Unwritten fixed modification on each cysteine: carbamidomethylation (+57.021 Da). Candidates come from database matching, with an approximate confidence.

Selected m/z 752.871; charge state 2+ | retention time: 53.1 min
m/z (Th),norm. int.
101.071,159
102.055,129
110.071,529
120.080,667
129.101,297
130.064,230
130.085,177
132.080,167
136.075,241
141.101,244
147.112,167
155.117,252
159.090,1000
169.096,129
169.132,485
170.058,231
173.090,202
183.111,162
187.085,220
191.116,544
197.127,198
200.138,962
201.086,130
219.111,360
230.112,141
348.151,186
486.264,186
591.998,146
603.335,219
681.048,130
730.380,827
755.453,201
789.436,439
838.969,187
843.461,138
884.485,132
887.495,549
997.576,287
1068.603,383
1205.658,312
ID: AFEADQIPATQWK 99%
Matched intensity: 39%
Bond coverage: 6 of 12
Protein: RNA polymerase principal sigma factor HrdB (hrdB, P18183)
Peak assignments: 101.071 imm(Q), 102.055 imm(E), 120.080 imm(F), 129.101 y1-H2O, 130.085 y1-NH3, 147.112 y1, 159.090 imm(W), 191.116 a2, 219.111 b2, 348.151 b3, 486.264 y8 2+, 730.380 y6, 843.461 y7

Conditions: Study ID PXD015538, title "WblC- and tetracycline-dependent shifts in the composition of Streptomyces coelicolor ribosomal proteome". The biological source of the sample is Streptomyces coelicolor A3(2). Sample details: strain: A3(2); material: 70S ribosome fraction; genotype: wblC deletion mutant; treatment: tetracycline; dose: 0.25 µg/ml; time: 2 h. Digestion: trypsin. MS2 spectra: HCD, acquired on Q Exactive.